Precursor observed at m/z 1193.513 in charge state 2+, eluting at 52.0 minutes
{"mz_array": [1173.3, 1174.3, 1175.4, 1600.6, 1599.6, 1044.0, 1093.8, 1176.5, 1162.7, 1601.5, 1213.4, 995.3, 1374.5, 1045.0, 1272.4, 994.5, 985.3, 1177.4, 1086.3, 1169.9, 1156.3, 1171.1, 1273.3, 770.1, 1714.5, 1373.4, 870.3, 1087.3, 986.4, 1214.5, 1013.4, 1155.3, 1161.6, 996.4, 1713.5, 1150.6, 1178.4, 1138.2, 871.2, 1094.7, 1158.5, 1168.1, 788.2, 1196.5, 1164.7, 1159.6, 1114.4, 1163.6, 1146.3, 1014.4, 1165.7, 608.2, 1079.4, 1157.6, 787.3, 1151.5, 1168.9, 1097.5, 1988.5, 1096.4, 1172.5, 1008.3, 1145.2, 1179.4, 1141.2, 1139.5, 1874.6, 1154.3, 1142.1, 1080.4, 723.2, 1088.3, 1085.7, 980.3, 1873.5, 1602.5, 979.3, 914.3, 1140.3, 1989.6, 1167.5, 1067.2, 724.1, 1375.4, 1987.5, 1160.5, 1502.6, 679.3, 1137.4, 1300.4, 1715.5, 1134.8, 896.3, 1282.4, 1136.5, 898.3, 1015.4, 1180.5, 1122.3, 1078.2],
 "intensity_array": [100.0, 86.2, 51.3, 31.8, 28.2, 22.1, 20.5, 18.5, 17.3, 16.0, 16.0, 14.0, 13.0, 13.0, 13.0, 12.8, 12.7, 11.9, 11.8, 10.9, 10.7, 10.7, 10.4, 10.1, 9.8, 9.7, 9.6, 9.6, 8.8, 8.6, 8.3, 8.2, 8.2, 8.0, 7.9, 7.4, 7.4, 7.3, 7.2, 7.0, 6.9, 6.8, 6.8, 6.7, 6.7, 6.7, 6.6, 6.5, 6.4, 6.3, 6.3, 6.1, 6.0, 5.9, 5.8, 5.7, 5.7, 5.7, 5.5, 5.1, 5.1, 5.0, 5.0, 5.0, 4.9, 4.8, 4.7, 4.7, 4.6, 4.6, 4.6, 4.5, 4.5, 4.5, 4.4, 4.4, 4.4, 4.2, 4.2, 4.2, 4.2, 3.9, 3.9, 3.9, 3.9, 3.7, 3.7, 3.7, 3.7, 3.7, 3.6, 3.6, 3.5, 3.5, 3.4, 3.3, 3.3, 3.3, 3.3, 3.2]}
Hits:
1. TVVVNC[+57.0215]NPETVSTDFDEC[+57.0215]D[+57.0215]K | 0.30
2. TVVVNC[+57.0215]NPETVSTDFDE[+57.0215]C[+57.0215]DK | 0.30
3. TVVVNC[+57.0215]NPETVSTDFD[+57.0215]EC[+57.0215]DK | 0.05
4. anything else | 0.35
Peak assignments (best match):
- y4+, 608.2
- y5+ +D, 723.2
- y6+ +F, 870.3
- y7+ +D, 985.3
- y8+ +T, 1086.3
- y9+ +S, 1173.3
- y10+ +V, 1272.4
- y11+ +T, 1373.4
- y12+ +E, 1502.6
- y13+ +P, 1599.6
- y16++ +NC[+57.0215]N, 994.5
- y17++ +V, 1044.0
- b7+, 787.3
- b9+ +PE, 1013.4
- b10+ +T, 1114.4
- b11+ +V, 1213.4
- y9-H2O+, 1155.3
- y9-NH3+, 1156.3
- b7-NH3+, 770.1
- b9-H2O+, 995.3
- b10-H2O+, 1096.4
- b10-NH3+, 1097.5
- b11-NH3+, 1196.5
- y7+ isotope, 986.4
- b9+ isotope, 1014.4
- y8+ isotope, 1087.3
- y9+ isotope, 1174.3
- b11+ isotope, 1214.5
- y10+ isotope, 1273.3
- y13+ isotope, 1600.6

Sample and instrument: Digested with trypsin. Fragmentation type: CID. Fragment tolerance: 0.5 m/z.